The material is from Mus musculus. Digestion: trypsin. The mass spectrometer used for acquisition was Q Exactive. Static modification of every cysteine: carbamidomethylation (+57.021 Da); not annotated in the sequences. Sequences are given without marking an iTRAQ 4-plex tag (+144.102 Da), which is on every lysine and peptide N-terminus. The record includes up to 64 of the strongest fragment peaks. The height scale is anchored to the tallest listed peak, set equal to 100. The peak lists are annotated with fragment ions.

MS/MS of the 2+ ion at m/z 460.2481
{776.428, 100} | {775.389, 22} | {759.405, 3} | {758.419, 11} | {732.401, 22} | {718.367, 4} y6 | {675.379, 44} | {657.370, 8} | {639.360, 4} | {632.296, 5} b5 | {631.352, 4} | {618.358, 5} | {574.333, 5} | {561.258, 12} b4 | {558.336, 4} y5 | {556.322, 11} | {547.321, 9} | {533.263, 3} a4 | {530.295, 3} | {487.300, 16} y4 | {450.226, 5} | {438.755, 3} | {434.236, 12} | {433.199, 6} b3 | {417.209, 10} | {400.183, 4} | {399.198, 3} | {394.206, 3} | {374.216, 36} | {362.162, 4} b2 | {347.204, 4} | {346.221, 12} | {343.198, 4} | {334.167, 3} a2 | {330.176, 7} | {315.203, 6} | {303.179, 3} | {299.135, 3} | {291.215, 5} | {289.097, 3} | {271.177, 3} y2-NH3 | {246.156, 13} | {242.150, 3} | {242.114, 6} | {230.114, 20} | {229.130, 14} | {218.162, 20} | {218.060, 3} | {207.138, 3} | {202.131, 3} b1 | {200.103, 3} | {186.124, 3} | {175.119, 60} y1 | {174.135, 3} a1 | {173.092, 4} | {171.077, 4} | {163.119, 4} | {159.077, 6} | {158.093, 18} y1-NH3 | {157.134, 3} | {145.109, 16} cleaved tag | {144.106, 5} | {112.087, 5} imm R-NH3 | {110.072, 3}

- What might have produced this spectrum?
  GCAQALR
Assignment confidence: confident, 99%

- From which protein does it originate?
  Adenosylhomocysteinase (Ahcy, P50247), residues 227 to 233; it is shared, with other genes numbering 3.

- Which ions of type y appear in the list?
  y1, y4, y5 and y6.

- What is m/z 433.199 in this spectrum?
  m/z 433.199 represents b3, namely the first 3 residues (GCA), charge 1+.

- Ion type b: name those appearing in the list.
  b1, b2, b3, b4 and b5.